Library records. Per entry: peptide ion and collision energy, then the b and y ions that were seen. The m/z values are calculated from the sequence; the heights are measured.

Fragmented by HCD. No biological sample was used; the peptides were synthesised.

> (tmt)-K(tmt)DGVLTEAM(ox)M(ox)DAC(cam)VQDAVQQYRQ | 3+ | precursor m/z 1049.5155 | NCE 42
1. 147.08,150 = y1
2. 294.22,50 = b1²⁺
3. 303.18,180 = y2
4. 351.73,670 = b2²⁺
5. 380.24,300 = b3²⁺
6. 429.78,490 = b4²⁺
7. 466.24,220 = y3
8. 486.32,490 = b5²⁺
9. 536.84,490 = b6²⁺
10. 587.43,200 = b1
11. 594.30,200 = y4
12. 601.36,1000 = b7²⁺
13. 636.88,580 = b8²⁺
14. 702.46,400 = b2
15. 722.36,250 = y5
16. 759.48,200 = b3
17. 821.43,180 = y6
18. 858.54,390 = b4
19. 892.46,990 = y7
20. 971.63,280 = b5
21. 1007.49,300 = y8
22. 1072.68,70 = b6
23. 1135.55,290 = y9
24. 1201.72,190 = b7
25. 1234.62,200 = y10
26. 1272.76,90 = b8
27. 1394.65,150 = y11
28. 1465.69,150 = y12

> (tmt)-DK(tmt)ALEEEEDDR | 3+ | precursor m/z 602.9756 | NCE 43
1. 175.12,750 = y1
2. 290.15,1000 = y2
3. 345.20,200 = b1
4. 351.73,80 = b2²⁺
5. 387.25,150 = b3²⁺
6. 405.17,70 = y3
7. 443.79,150 = b4²⁺
8. 508.31,220 = b5²⁺
9. 534.22,60 = y4
10. 572.83,190 = b6²⁺
11. 637.36,130 = b7²⁺
12. 663.26,70 = y5
13. 701.88,50 = b8²⁺
14. 731.86,60 = y10²⁺
15. 759.39,100 = b9²⁺
16. 773.49,10 = b3
17. 792.30,50 = y6
18. 816.90,50 = b10²⁺
19. 921.34,40 = y7
20. 1015.62,10 = b5
21. 1034.43,20 = y8
22. 1105.46,20 = y9

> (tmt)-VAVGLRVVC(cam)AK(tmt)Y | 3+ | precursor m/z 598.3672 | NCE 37
1. 182.08,50 = y1
2. 329.24,430 = b1
3. 400.28,300 = b2
4. 413.28,350 = b6²⁺
5. 462.81,60 = b7²⁺
6. 499.34,320 = b3
7. 512.35,70 = b8²⁺
8. 539.34,300 = y2
9. 556.37,450 = b4
10. 562.83,40 = y7²⁺
11. 592.36,140 = b9²⁺
12. 610.38,420 = y3
13. 619.37,70 = y8²⁺
14. 627.88,70 = b10²⁺
15. 647.88,150 = y9²⁺
16. 669.45,230 = b5
17. 697.41,160 = y10²⁺
18. 732.93,1000 = y11²⁺
19. 770.41,840 = y4
20. 869.48,470 = y5
21. 968.54,310 = y6
22. 1254.76,60 = b10

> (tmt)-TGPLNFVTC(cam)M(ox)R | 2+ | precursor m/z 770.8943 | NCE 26
1. 175.12,500 = y1
2. 322.15,40 = y2
3. 331.22,1000 = b1
4. 388.24,610 = b2
5. 482.18,80 = y3
6. 485.29,50 = b3
7. 583.23,190 = y4
8. 598.38,320 = b4
9. 605.79,60 = y10²⁺
10. 682.30,170 = y5
11. 712.42,550 = b5
12. 829.37,130 = y6
13. 859.49,580 = b6
14. 943.41,150 = y7
15. 958.56,910 = b7
16. 1059.60,420 = b8
17. 1153.55,280 = y9
18. 1210.57,520 = y10
19. 1366.67,170 = b10

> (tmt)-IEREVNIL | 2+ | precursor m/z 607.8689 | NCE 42
1. 132.10,136 = y1
2. 245.19,151 = y2
3. 343.25,439 = b1
4. 379.22,364 = b4²⁺
5. 428.76,151 = b5²⁺
6. 472.30,788 = b2
7. 485.78,1000 = b6²⁺
8. 542.32,91 = b7²⁺
9. 628.40,61 = b3
10. 743.44,212 = y6
11. 757.44,76 = b4
12. 856.51,91 = b5
13. 872.48,167 = y7
14. 970.55,227 = b6

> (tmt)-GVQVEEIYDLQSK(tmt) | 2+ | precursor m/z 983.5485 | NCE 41
1. 287.19,770 = b1
2. 376.28,320 = y1
3. 386.26,730 = b2
4. 463.31,410 = y2
5. 514.32,1000 = b3
6. 591.37,160 = y3
7. 613.39,290 = b4
8. 704.45,220 = y4
9. 742.43,360 = b5
10. 819.48,60 = y5
11. 871.47,420 = b6
12. 982.54,60 = y6
13. 984.56,100 = b7
14. 1095.62,20 = y7
15. 1147.62,30 = b8
16. 1224.67,20 = y8
17. 1262.65,120 = b9
18. 1353.71,10 = y9
19. 1375.73,10 = b10

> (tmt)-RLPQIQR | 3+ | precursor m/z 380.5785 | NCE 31
1. 175.12,900 = y1
2. 193.64,640 = b1²⁺
3. 208.63,50 = y3²⁺
4. 250.18,100 = b2²⁺
5. 298.71,180 = b3²⁺
6. 303.18,540 = y2
7. 321.19,350 = y5²⁺
8. 362.74,800 = b4²⁺
9. 377.73,40 = y6²⁺
10. 386.27,120 = b1
11. 416.26,1000 = y3
12. 419.28,530 = b5²⁺
13. 483.31,850 = b6²⁺
14. 499.36,20 = b2
15. 544.32,450 = y4
16. 596.41,180 = b3
17. 641.37,700 = y5
18. 724.47,140 = b4
19. 754.46,160 = y6
20. 837.55,70 = b5